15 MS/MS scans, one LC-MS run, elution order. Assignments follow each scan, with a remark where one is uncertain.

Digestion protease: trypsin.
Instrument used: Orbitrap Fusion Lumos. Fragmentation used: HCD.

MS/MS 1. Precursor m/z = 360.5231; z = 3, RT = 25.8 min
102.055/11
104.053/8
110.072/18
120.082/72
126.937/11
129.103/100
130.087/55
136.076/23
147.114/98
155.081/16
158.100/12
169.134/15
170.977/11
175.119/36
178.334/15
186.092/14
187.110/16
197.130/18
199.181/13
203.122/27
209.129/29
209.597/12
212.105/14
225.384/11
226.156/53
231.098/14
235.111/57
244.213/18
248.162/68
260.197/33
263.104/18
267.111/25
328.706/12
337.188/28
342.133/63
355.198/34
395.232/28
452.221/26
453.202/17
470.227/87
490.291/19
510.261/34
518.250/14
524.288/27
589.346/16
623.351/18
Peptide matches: {"KPEDVDFTK picked at isotope +1": "firm"}
Molecular formula: C48H75N11O17
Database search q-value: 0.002
Peaks accounted for: 102.055 -> imm(E), 120.082 -> imm(F), 129.103 -> y1-H2O, 130.087 -> y1-NH3, 147.114 -> y1, 209.129 -> b2-NH3, 226.156 -> b2, 235.111 -> internal-DF-CO, 248.162 -> y2, 263.104 -> internal-DF, 337.188 -> b3-H2O, 342.133 -> internal-PED, 355.198 -> b3, 395.232 -> y3, 452.221 -> b4-H2O, 453.202 -> b4-NH3, 470.227 -> b4, 510.261 -> y4

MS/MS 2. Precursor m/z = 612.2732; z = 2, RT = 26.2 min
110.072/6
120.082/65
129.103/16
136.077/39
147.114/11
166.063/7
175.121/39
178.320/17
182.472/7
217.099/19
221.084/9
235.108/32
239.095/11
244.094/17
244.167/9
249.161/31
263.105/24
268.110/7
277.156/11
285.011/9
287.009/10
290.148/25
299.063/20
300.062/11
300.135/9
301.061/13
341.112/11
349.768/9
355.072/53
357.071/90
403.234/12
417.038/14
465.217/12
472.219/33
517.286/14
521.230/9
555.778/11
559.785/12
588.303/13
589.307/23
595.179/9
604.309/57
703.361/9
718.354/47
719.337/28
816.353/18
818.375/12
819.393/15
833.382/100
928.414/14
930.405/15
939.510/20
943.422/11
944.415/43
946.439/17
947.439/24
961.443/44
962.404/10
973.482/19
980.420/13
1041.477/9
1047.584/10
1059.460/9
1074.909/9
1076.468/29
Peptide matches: {"FDQN(deam)NSNIDR": "tentative", "FDQNN(deam)SNIDR": "tentative"}
Peaks accounted for for the leading candidate: 120.082 -> imm(F), 175.121 -> y1, 235.108 -> a2, 244.094 -> internal-DQ, 263.105 -> b2, 290.148 -> y2, 403.234 -> y3, 472.219 -> y8-H2O^2+, 604.309 -> y5, 718.354 -> y6, 816.353 -> y7-NH3, 833.382 -> y7, 943.422 -> y8-H2O, 944.415 -> y8-NH3, 961.443 -> y8, 1076.468 -> y9

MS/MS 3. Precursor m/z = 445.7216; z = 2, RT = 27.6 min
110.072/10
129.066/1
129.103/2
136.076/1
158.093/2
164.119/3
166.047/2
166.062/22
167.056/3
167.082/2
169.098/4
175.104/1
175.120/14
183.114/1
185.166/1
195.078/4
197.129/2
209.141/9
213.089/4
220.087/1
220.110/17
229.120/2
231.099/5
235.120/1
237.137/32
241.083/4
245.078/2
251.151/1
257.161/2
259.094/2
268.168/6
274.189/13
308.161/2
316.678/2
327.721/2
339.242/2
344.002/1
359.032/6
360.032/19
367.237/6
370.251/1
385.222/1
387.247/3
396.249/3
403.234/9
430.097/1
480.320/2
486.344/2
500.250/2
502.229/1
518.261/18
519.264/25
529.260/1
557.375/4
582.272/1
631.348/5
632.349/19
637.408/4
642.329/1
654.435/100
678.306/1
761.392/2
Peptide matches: {"EEIDEVR picked at isotope +1": "firm"}
Molecular formula: C36H60N10O16
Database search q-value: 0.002
Peaks accounted for: 158.093 -> y1-NH3, 175.120 -> y1, 231.099 -> a2, 241.083 -> b2-H2O, 257.161 -> y2-NH3, 259.094 -> b2, 274.189 -> y2, 385.222 -> y3-H2O, 403.234 -> y3, 500.250 -> y4-H2O, 518.261 -> y4, 519.264 -> y4 M+1, 631.348 -> y5, 632.349 -> y5 M+1

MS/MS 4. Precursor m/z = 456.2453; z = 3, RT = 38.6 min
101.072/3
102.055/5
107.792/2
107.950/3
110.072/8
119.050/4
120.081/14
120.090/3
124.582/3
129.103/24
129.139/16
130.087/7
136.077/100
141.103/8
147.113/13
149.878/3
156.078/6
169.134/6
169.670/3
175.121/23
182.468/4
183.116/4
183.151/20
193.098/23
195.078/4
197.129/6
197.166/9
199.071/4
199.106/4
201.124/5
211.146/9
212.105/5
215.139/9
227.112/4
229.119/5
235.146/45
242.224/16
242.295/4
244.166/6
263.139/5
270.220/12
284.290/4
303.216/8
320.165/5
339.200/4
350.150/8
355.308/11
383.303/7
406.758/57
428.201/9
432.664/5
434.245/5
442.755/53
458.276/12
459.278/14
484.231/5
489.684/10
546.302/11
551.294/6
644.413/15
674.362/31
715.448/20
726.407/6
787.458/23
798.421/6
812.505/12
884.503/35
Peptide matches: {"YVGYPLQNQ(deam)KR": "tentative", "YVGYPLQN(deam)QKR": "tentative"}
Peaks accounted for for the leading candidate: 101.072 -> imm(Q), 136.077 -> imm(Y), 175.121 -> y1, 183.151 -> internal-PL-CO, 211.146 -> internal-PL, 235.146 -> a2, 263.139 -> b2, 303.216 -> y2, 320.165 -> b3, 434.245 -> y7-NH3^2+, 442.755 -> y7^2+, 546.302 -> y4, 674.362 -> y5, 787.458 -> y6, 884.503 -> y7

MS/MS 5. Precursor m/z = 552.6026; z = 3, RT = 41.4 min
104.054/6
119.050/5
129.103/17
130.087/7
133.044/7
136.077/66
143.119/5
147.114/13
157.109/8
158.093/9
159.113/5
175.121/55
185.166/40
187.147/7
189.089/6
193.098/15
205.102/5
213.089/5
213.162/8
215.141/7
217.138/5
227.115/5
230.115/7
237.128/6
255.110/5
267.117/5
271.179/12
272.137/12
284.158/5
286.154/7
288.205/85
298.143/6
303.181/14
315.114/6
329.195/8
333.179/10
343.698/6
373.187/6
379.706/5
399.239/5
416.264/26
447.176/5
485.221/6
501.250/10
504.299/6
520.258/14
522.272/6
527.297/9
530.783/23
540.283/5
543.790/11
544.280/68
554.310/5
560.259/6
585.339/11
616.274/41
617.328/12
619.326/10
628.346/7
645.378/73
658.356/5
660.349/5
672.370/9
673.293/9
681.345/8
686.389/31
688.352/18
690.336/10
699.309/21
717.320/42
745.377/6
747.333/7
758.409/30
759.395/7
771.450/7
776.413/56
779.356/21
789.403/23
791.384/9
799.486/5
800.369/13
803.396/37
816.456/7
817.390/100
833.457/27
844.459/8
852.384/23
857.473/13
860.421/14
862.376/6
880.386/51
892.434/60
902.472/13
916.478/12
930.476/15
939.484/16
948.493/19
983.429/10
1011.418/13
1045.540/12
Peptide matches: {"SRQ(deam)QDTYMTQLQR": "good", "SRQQ(deam)DTYMTQLQR": "speculative"}
Molecular formula: C67H110N22O25S
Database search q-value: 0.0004
Peaks accounted for for the leading candidate: 104.054 -> imm(M), 136.077 -> imm(Y), 157.109 -> y1-H2O, 158.093 -> y1-NH3, 175.121 -> y1, 227.115 -> b2-NH3, 286.154 -> y2-NH3, 303.181 -> y2, 373.187 -> b3, 379.706 -> y6-H2O^2+, 399.239 -> y3-NH3, 416.264 -> y3, 501.250 -> b4, 527.297 -> y4-NH3, 616.274 -> b5, 628.346 -> y5-NH3, 645.378 -> y5, 699.309 -> b6-H2O, 717.320 -> b6, 758.409 -> y6-H2O, 759.395 -> y6-NH3, 776.413 -> y6, 862.376 -> b7-H2O, 880.386 -> b7, 939.484 -> y7, 983.429 -> a8, 1011.418 -> b8

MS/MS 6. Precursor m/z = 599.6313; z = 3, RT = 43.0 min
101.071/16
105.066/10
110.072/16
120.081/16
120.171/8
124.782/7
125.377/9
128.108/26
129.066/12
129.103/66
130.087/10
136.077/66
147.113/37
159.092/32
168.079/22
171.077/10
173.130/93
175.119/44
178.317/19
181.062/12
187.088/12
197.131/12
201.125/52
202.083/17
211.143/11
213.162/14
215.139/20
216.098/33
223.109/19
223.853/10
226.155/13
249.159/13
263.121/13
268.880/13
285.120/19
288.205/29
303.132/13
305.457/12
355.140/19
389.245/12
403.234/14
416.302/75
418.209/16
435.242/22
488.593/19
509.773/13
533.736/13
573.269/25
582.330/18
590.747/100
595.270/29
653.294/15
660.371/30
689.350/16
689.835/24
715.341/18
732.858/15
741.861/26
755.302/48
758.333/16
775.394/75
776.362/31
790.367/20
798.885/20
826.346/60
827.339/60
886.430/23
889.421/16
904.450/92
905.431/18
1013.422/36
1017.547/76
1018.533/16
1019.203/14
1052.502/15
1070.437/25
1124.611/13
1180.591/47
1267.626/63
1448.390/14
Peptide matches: {"VTNSQSYLQ(deam)DEDLRK": "firm"}
Molecular formula: C75H121N21O30
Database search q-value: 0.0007
Peaks accounted for: 101.071 -> imm(Q), 129.103 -> y1-H2O, 130.087 -> y1-NH3, 136.077 -> imm(Y), 147.113 -> y1, 173.130 -> a2, 201.125 -> b2, 285.120 -> internal-TNS-H2O, 303.132 -> internal-TNS, 416.302 -> y3, 660.371 -> y5, 689.835 -> y11-NH3^2+, 732.858 -> y12-H2O^2+, 741.861 -> y12^2+, 775.394 -> y6, 790.367 -> y13-NH3^2+, 798.885 -> y13^2+, 886.430 -> y7-H2O, 904.450 -> y7, 1180.591 -> y9, 1267.626 -> y10

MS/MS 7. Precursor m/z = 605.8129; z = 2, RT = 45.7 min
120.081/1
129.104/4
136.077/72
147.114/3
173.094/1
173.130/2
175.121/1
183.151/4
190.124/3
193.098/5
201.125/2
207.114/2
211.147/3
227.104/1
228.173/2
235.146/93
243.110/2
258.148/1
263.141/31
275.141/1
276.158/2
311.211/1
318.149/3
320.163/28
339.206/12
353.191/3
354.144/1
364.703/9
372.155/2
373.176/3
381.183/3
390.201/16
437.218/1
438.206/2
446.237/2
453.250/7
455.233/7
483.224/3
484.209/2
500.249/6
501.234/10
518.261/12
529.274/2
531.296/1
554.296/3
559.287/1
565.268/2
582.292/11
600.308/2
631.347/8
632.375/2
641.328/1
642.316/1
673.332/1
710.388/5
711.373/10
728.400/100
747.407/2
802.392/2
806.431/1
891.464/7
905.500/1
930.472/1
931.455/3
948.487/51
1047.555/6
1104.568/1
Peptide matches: {"YVGYPLQNQ(deam)K": "firm"}
Molecular formula: C56H83N13O17
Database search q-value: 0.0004
Peaks accounted for: 129.104 -> y1-H2O, 136.077 -> imm(Y), 147.114 -> y1, 183.151 -> internal-PL-CO, 211.147 -> internal-PL, 235.146 -> a2, 243.110 -> internal-QN, 258.148 -> y2-H2O, 263.141 -> b2, 276.158 -> y2, 318.149 -> internal-GYP, 320.163 -> b3, 339.206 -> internal-PLQ, 364.703 -> y6^2+, 372.155 -> internal-QNQ(deam), 373.176 -> y3-NH3, 390.201 -> y3, 446.237 -> y7^2+, 453.250 -> internal-PLQN, 455.233 -> a4, 483.224 -> b4, 500.249 -> y4-H2O, 501.234 -> y4-NH3, 518.261 -> y4, 582.292 -> internal-PLQNQ(deam), 631.347 -> y5, 711.373 -> y6-NH3, 728.400 -> y6, 891.464 -> y7, 931.455 -> y8-NH3, 948.487 -> y8, 1047.555 -> y9

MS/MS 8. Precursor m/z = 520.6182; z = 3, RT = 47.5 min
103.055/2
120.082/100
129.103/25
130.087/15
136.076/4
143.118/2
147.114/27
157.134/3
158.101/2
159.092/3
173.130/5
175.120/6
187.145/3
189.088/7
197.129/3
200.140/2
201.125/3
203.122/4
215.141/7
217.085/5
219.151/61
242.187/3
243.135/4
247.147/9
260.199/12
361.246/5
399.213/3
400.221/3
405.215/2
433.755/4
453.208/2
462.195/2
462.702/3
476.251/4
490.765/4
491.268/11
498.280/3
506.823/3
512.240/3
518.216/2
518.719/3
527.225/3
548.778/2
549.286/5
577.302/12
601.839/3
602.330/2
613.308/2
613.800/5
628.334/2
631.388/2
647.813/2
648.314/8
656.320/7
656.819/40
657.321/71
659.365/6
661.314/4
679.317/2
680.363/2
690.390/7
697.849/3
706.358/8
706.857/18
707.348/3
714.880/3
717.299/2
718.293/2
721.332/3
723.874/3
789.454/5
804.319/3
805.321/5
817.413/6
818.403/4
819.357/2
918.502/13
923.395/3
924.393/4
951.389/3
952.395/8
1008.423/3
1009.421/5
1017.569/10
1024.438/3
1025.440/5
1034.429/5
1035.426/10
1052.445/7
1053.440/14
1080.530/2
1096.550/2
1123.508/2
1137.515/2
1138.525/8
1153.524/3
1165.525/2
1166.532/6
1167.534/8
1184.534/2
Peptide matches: {"IEN(deam)GKVEVLTATER": "good"}
Molecular formula: C66H114N18O25
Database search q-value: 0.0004
Peaks accounted for: 175.120 -> y1, 215.141 -> a2, 243.135 -> b2, 405.215 -> y3, 476.251 -> y4, 577.302 -> y5, 601.839 -> y11^2+, 659.365 -> y12^2+, 690.390 -> y6, 714.880 -> y13-H2O^2+, 723.874 -> y13^2+, 789.454 -> y7, 918.502 -> y8, 1017.569 -> y9

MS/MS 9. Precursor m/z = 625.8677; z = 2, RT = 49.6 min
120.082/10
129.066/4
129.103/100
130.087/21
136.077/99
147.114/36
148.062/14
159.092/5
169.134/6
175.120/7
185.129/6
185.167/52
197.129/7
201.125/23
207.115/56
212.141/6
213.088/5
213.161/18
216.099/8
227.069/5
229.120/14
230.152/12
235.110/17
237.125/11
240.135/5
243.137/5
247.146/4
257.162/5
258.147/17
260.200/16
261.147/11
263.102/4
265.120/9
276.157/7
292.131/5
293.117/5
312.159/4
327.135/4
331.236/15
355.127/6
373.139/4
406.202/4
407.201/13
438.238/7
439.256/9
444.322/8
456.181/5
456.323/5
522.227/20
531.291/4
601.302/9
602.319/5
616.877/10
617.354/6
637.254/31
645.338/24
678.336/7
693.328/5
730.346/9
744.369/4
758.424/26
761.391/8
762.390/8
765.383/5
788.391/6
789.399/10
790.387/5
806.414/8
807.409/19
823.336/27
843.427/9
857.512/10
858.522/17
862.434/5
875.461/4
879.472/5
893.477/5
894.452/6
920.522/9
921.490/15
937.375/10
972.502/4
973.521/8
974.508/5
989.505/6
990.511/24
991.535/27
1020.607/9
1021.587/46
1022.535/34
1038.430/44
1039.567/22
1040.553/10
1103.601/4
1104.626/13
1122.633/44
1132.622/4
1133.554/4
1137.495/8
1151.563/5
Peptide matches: {"KTYGENLLAIK picked at isotope +1": "good"}
Molecular formula: C57H96N14O17
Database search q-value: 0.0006
Peaks accounted for: 129.103 -> y1-H2O, 130.087 -> y1-NH3, 136.077 -> imm(Y), 147.114 -> y1, 212.141 -> b2-H2O, 230.152 -> b2, 260.200 -> y2, 331.236 -> y3, 444.322 -> y4, 693.328 -> b6, 788.391 -> b7-H2O, 789.399 -> b7-H2O M+1, 806.414 -> b7, 857.512 -> y8, 858.522 -> y8 M+1

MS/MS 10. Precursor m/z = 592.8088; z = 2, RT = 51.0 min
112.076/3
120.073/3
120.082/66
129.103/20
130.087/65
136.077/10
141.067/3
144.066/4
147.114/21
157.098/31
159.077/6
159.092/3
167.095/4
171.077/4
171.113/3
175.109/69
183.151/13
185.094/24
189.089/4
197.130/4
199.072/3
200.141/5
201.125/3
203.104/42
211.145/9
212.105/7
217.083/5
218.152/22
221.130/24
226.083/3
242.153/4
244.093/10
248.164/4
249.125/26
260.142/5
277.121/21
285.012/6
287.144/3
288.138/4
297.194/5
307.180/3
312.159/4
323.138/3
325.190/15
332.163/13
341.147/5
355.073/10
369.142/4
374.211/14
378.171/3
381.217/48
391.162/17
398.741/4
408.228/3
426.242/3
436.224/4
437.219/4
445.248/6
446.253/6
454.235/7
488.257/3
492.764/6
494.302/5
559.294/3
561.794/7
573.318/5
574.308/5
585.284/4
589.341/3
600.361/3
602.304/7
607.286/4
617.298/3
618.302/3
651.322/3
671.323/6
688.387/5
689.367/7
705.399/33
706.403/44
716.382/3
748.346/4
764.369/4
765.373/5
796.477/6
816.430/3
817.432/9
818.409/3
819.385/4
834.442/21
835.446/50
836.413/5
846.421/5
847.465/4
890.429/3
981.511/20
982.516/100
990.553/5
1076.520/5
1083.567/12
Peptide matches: {"TTFENPIYAK picked at isotope +1": "firm"}
Molecular formula: C55H82N12O17
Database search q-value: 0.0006
Peaks accounted for: 120.082 -> imm(F), 129.103 -> y1-H2O, 130.087 -> y1-NH3, 136.077 -> imm(Y), 147.114 -> y1, 175.109 -> a2, 185.094 -> b2-H2O, 200.141 -> y2-H2O, 201.125 -> y2-NH3, 203.104 -> b2, 218.152 -> y2, 323.138 -> internal-ENP-H2O, 325.190 -> internal-NPI, 332.163 -> b3-H2O, 341.147 -> internal-ENP, 374.211 -> internal-PIY, 378.171 -> internal-TFE, 381.217 -> y3, 391.162 -> internal-FEN, 445.248 -> internal-PIYA, 454.235 -> internal-ENPI, 488.257 -> internal-NPIY, 494.302 -> y4, 705.399 -> y6, 706.403 -> y6 M+1, 816.430 -> y7-H2O, 817.432 -> y7-H2O M+1, 834.442 -> y7, 835.446 -> y7 M+1, 981.511 -> y8, 982.516 -> y8 M+1

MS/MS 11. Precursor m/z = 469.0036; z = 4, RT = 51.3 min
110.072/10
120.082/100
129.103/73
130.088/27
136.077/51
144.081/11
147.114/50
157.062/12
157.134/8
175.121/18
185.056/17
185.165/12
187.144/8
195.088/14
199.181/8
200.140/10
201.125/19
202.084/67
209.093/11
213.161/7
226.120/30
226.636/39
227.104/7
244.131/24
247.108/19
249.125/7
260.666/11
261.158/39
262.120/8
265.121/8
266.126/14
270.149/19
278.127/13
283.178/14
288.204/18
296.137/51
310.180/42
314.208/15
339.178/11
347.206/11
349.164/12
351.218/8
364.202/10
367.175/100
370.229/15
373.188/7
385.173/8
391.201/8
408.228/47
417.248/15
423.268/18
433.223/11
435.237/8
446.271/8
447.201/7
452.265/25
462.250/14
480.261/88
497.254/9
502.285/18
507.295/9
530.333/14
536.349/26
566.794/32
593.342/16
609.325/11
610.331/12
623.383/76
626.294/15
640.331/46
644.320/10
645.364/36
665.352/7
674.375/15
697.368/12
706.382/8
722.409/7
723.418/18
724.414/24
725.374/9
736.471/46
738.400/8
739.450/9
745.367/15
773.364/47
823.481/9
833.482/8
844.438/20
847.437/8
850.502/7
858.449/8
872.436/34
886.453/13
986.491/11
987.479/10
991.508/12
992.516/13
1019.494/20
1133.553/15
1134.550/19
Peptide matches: {"TGHAIIFERPNEVFNK picked at isotope +1": "firm"}
Molecular formula: C85H130N24O24
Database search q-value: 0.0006
Peaks accounted for: 110.072 -> imm(H), 120.082 -> imm(F), 129.103 -> y1-H2O, 130.088 -> y1-NH3, 147.114 -> y1, 244.131 -> y2-NH3, 261.158 -> y2, 266.126 -> internal-GHA, 278.127 -> b3-H2O, 296.137 -> b3, 339.178 -> a4, 349.164 -> b4-H2O, 367.175 -> b4, 391.201 -> y3-NH3, 408.228 -> y3, 433.223 -> internal-FER, 435.237 -> b8^2+, 452.265 -> a5, 462.250 -> b5-H2O, 480.261 -> b5, 497.254 -> internal-ERPN, 507.295 -> y4, 566.794 -> y9^2+, 593.342 -> b6, 640.331 -> y10^2+, 722.409 -> b7-H2O, 723.418 -> b7-H2O M+1, 847.437 -> y7

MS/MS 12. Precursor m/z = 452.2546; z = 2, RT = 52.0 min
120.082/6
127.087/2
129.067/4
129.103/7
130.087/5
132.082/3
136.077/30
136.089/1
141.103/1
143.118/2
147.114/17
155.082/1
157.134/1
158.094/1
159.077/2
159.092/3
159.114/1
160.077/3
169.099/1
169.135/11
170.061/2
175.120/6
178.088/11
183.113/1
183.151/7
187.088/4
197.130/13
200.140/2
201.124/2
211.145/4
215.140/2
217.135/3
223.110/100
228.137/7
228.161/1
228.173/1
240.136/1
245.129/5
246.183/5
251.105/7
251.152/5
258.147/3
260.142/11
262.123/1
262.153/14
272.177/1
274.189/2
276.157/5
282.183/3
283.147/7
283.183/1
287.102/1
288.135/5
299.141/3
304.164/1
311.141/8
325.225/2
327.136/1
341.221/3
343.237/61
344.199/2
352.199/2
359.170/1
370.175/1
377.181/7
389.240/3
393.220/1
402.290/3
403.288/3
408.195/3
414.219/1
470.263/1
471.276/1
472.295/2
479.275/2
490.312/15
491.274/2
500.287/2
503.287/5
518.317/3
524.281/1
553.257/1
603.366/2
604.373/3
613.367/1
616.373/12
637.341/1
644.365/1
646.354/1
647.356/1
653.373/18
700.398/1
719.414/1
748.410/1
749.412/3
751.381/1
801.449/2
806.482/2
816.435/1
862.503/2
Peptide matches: {"TWINIQ(deam)K": "good"}
Molecular formula: C42H66N10O12
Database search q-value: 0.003
Peaks accounted for: 129.103 -> y1-H2O, 130.087 -> y1-NH3, 147.114 -> y1, 159.092 -> imm(W), 258.147 -> y2-H2O, 260.142 -> a2, 276.157 -> y2, 288.135 -> b2, 389.240 -> y3, 393.220 -> y6-NH3^2+, 503.287 -> y4, 616.373 -> y5

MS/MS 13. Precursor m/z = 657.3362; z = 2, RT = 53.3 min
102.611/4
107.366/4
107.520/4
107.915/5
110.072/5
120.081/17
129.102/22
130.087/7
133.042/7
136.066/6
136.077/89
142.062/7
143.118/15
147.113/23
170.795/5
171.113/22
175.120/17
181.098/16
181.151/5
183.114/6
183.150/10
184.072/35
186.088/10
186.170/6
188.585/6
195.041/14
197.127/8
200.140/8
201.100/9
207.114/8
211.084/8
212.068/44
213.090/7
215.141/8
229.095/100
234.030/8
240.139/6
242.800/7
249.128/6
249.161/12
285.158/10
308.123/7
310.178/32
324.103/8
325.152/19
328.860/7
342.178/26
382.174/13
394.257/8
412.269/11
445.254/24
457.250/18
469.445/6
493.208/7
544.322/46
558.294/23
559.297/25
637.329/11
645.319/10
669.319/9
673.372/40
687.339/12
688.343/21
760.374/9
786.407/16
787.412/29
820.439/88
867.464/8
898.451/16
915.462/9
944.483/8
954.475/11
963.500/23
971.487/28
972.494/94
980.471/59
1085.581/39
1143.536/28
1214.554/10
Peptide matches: {"NNLGQVETFYK picked at isotope +1": "firm"}
Molecular formula: C59H89N15O19
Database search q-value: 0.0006
Peaks accounted for: 120.081 -> imm(F), 129.102 -> y1-H2O, 130.087 -> y1-NH3, 136.077 -> imm(Y), 147.113 -> y1, 201.100 -> a2, 211.084 -> b2-H2O, 212.068 -> b2-NH3, 229.095 -> b2, 285.158 -> internal-NLG, 310.178 -> y2, 325.152 -> b3-NH3, 342.178 -> b3, 382.174 -> b4-NH3, 457.250 -> y3, 558.294 -> y4, 559.297 -> y4 M+1, 687.339 -> y5, 688.343 -> y5 M+1, 786.407 -> y6, 787.412 -> y6 M+1, 971.487 -> y8, 972.494 -> y8 M+1

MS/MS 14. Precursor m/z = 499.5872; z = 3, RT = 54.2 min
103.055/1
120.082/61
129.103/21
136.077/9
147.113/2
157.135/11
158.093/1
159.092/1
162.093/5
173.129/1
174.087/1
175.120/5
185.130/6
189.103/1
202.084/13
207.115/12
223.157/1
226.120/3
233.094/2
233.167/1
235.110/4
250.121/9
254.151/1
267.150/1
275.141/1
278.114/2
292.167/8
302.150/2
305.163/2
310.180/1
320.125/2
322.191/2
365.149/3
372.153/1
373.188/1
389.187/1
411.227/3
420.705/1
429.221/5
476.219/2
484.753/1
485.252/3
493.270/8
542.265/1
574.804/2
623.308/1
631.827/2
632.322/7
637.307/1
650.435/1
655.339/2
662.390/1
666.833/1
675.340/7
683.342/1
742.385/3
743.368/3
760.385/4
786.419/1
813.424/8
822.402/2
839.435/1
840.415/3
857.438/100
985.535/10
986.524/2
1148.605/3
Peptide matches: {"FSNYKPQFYFR": "firm"}
Molecular formula: C74H97N17O17
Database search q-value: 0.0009
Peaks accounted for: 120.082 -> imm(F), 136.077 -> imm(Y), 158.093 -> y1-NH3, 174.087 -> internal-SN-CO, 175.120 -> y1, 202.084 -> internal-SN, 207.115 -> a2, 226.120 -> internal-PQ, 235.110 -> b2, 250.121 -> internal-NY-CO, 278.114 -> internal-NY, 292.167 -> internal-YK, 305.163 -> y2-NH3, 322.191 -> y2, 365.149 -> internal-SNY, 373.188 -> internal-PQF, 420.705 -> y6-NH3^2+, 429.221 -> y6^2+, 484.753 -> y7-NH3^2+, 485.252 -> y3, 493.270 -> y7^2+, 574.804 -> y8^2+, 623.308 -> y9-NH3^2+, 631.827 -> y9^2+, 632.322 -> y4, 666.833 -> y10-NH3^2+, 675.340 -> y10^2+, 760.385 -> y5, 840.415 -> y6-NH3, 857.438 -> y6, 985.535 -> y7, 1148.605 -> y8

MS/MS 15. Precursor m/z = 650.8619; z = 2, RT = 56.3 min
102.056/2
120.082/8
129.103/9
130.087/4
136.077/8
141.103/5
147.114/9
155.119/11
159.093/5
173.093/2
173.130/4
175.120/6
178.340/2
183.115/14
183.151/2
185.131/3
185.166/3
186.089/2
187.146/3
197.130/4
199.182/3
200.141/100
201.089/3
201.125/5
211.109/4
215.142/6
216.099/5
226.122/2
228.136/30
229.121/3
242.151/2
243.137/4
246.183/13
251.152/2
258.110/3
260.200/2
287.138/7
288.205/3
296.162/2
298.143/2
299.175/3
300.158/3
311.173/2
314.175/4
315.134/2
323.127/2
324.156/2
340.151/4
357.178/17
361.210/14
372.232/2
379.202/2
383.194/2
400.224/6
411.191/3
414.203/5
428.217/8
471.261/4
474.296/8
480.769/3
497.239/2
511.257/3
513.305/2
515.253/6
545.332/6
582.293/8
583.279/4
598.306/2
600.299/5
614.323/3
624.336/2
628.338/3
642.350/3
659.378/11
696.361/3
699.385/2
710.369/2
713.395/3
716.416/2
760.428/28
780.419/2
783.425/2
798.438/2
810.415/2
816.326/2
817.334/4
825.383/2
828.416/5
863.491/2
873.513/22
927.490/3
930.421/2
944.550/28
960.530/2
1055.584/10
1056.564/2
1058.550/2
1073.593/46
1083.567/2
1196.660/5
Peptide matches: {"NIEALTNAIDVK": "firm"}
Molecular formula: C56H97N15O20
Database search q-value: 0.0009
Peaks accounted for: 102.056 -> imm(E), 129.103 -> y1-H2O, 130.087 -> y1-NH3, 147.114 -> y1, 173.093 -> internal-EA-CO, 185.131 -> internal-AL, 186.089 -> internal-NA, 187.146 -> internal-LT-CO, 197.130 -> internal-LT-H2O, 200.141 -> a2, 201.089 -> internal-EA, 201.125 -> internal-ID-CO, 211.109 -> b2-NH3, 215.142 -> internal-LT, 216.099 -> internal-TN, 228.136 -> b2, 229.121 -> internal-ID, 243.137 -> internal-IE, 246.183 -> y2, 287.138 -> internal-TNA, 296.162 -> internal-IEA-H2O, 299.175 -> internal-NAI, 300.158 -> internal-AID, 314.175 -> internal-IEA, 340.151 -> b3-NH3, 357.178 -> b3, 361.210 -> y3, 400.224 -> a4, 411.191 -> b4-NH3, 414.203 -> internal-NAID, 428.217 -> b4, 474.296 -> y4, 545.332 -> y5, 624.336 -> b6-H2O, 642.350 -> b6, 659.378 -> y6, 760.428 -> y7, 873.513 -> y8, 944.550 -> y9, 1055.584 -> y10-H2O, 1056.564 -> y10-NH3, 1073.593 -> y10